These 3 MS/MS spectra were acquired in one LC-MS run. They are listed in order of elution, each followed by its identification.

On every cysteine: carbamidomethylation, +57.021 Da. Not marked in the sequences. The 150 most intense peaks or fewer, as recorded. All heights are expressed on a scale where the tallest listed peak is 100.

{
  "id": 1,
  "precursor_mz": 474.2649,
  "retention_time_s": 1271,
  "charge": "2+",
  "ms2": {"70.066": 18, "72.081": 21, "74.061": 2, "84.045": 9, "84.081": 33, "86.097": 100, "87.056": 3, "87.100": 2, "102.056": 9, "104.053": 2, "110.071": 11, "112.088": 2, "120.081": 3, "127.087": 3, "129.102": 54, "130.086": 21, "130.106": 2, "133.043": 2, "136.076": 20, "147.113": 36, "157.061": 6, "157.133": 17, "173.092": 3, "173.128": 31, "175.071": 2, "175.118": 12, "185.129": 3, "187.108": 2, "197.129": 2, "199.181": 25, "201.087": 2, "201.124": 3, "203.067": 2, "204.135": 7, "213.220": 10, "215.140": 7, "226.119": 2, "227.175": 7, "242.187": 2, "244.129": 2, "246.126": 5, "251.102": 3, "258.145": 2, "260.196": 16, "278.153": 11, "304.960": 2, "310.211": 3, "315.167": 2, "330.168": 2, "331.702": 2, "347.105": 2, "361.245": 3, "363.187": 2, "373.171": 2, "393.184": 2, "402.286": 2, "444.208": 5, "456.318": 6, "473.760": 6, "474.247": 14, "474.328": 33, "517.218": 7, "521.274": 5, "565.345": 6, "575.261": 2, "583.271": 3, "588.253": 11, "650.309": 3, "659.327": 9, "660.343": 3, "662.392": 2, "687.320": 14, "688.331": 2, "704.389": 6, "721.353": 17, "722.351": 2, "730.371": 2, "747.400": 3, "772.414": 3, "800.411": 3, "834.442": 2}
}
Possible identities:
  LLAEKDMK - 0.99
Peak assignments:
ion	m/z
y1	147.11
y2	278.15
y3	393.18
y4	521.27
y6	721.35
y7	834.44
b2	227.18
y1-H2O	129.10
y1-NH3	130.09
a2	199.18
internal EKD	373.17
internal AEKD	444.21
immonium E-H2O	84.05
immonium K-NH3	84.08
immonium L/I	86.10
immonium E	102.06
immonium M	104.05
immonium L/I iso1	87.10
y1-H2O iso1	130.11
y6 iso1	722.35

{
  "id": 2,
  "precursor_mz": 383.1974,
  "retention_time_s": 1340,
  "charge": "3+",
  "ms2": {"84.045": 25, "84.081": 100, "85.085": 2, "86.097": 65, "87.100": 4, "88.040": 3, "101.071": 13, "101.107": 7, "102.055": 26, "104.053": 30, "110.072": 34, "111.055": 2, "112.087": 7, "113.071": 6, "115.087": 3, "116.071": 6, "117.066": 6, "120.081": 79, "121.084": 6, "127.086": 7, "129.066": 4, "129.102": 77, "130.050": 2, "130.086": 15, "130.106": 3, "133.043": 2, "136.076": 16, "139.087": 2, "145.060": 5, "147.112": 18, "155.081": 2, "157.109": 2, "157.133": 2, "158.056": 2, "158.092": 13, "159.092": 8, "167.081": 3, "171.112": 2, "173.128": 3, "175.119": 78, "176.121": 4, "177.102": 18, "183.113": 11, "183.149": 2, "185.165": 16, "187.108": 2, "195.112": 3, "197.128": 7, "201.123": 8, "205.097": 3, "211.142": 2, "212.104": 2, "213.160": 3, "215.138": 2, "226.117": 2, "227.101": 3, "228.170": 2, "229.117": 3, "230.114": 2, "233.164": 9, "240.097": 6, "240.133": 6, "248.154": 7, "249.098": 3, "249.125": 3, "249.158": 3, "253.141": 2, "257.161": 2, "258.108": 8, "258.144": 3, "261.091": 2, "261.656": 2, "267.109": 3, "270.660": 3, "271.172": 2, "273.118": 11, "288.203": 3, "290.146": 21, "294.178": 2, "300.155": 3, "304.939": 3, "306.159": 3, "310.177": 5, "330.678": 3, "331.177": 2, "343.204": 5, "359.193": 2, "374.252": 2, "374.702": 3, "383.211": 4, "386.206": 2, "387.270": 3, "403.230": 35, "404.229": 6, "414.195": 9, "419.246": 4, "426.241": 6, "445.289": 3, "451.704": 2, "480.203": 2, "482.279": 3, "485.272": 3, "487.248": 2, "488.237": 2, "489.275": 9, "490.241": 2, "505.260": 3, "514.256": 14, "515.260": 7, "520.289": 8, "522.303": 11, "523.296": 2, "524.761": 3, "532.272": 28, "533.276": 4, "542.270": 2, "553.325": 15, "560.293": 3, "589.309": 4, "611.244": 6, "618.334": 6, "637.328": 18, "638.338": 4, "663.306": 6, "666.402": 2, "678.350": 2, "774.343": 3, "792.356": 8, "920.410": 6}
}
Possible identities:
  VKQEMELDR - 0.99
Peak assignments:
ion	m/z
y1	175.12
y2	290.15
y3	403.23
y4	532.27
y5	663.31
y6	792.36
y7	920.41
y8++	524.76
b2	228.17
b4	485.27
y1-H2O	157.11
y1-NH3	158.09
y2-NH3	273.12
y3-NH3	386.21
y4-H2O	514.26
y6-H2O	774.34
y7-H2O++	451.70
b2-NH3	211.14
immonium E-H2O	84.05
immonium K-NH3	84.08
immonium L/I	86.10
immonium D	88.04
immonium Q	101.07
immonium K	101.11
immonium E	102.06
immonium M	104.05
immonium R-NH3	112.09
immonium K-NH3 iso1	85.09
immonium L/I iso1	87.10
y1 iso1	176.12
y3 iso1	404.23
y4-H2O iso1	515.26
y4 iso1	533.28

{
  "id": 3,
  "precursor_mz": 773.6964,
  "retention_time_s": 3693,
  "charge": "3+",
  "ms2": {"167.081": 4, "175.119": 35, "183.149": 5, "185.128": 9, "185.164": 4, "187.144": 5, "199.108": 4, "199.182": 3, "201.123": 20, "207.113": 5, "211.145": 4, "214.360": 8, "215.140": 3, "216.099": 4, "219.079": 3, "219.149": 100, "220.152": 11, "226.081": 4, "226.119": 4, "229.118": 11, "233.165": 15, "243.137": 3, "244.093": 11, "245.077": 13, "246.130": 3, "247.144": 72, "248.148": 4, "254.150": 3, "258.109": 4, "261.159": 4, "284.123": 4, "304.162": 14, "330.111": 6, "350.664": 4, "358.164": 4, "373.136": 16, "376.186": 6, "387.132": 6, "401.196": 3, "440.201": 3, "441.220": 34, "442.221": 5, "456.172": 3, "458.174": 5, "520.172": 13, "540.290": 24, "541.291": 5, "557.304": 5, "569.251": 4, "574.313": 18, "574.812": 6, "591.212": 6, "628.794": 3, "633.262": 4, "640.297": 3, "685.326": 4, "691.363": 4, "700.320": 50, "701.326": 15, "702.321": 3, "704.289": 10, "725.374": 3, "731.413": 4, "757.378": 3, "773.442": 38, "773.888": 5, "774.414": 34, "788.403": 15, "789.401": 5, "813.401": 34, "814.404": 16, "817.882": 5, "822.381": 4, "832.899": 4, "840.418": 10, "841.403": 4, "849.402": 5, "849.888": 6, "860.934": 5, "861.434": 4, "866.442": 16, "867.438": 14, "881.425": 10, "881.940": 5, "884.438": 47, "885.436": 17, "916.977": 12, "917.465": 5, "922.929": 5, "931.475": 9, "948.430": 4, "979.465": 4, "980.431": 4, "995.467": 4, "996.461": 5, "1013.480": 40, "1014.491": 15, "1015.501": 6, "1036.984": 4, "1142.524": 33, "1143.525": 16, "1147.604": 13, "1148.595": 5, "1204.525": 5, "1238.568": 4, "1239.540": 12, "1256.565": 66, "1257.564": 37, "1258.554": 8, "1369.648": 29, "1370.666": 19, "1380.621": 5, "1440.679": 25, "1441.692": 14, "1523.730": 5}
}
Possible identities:
  VFIDEQM(+15.99)ALNEEALCVHER - 0.99
Peak assignments:
ion	m/z
y1	175.12
y2	304.16
y3	441.22
y4	540.29
y5	700.32
y5++	350.66
y6	813.40
y7	884.44
y8	1013.48
y9	1142.52
y10	1256.57
y10++	628.79
y11	1369.65
y11++	685.33
y12	1440.68
y15++	922.93
y16++	980.43
y17++	1036.98
b2	247.14
y7-H2O	866.44
y8-H2O	995.47
y8-NH3	996.46
y10-H2O	1238.57
y10-NH3	1239.54
y13-CH4SO	1523.73
y14-H2O++	849.40
y14-NH3++	849.89
y16-CH4SO++	948.43
a2	219.15
internal AL	185.13
internal ID-CO	201.12
internal NE-CO	216.10
internal M(+15.99)A	219.08
internal NE-H2O	226.08
internal ID	229.12
internal FI-CO	233.17
internal NE	244.09
internal DE	245.08
internal EQ	258.11
internal FI	261.16
internal DEQ	373.14
internal FID	376.19
internal DEQM(+15.99)	520.17
a2 iso1	220.15
b2 iso1	248.15
y3 iso1	442.22
y4 iso1	541.29
y5 iso1	701.33
y6 iso1	814.40
y7-H2O iso1	867.44
y7 iso1	885.44
y8 iso1	1014.49
y8 iso2	1015.50
y9 iso1	1143.53
y10 iso1	1257.56
y12 iso1	1441.69

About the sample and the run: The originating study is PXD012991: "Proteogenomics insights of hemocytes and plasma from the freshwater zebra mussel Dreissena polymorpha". Species: Dreissena polymorpha. Digestion was done with trypsin. Run on Q Exactive.